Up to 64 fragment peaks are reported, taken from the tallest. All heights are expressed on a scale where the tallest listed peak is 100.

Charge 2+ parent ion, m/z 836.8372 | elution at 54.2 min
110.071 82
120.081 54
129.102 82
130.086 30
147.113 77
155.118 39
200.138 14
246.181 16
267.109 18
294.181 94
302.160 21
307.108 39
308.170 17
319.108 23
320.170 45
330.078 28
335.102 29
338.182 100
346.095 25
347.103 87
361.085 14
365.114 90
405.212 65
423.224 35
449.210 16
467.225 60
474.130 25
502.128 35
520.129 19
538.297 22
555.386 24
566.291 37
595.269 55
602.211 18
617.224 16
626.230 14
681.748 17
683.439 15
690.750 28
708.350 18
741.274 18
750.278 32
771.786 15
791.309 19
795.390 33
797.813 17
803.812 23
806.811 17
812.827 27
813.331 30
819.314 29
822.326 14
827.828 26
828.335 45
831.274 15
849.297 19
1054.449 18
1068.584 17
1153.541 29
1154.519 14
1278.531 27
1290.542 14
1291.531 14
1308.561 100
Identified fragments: 147.113 = y1 +K | 294.181 = y2 +F | 423.224 = y3 +E | 595.269 = y5 +GD | 708.350 = y6 +L | 795.390 = y7 +S | 1054.449 = y10 +SGD | 1153.541 = y11 +V | 338.182 = b3 +LSH | 520.129 = b4 +E[Cation:Fe] | 129.102 = y1-18 | 130.086 = y1-17 | 405.212 = y3-18 | 771.786 = y14-17^2 | 320.170 = b3-18 | 502.128 = b4-18 | 827.828 = prec-18^2 | 828.335 = prec-17^2 | 110.071 = imm. H | 120.081 = imm. F
Sequence: LSHEVSGDSLGDEFK with an iron(III) ion in place of three protons (+52.911 Da) (unlocalised) (prob. 0.90)
Neutral mass: 1671.660 Da

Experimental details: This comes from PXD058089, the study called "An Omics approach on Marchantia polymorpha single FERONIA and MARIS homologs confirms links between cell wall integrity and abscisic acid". Material from Marchantia polymorpha was analysed. Sample details: run type: fraction series; material: thallus with rhizoids; pooled conditions: Tak-1, Tak-2, Mpfer-1, Mpmri-1; extract: strong cation exchange fractionation; fraction: SCX fraction 7. The protease used was trypsin. MS2 spectra: HCD, acquired on Q Exactive Plus.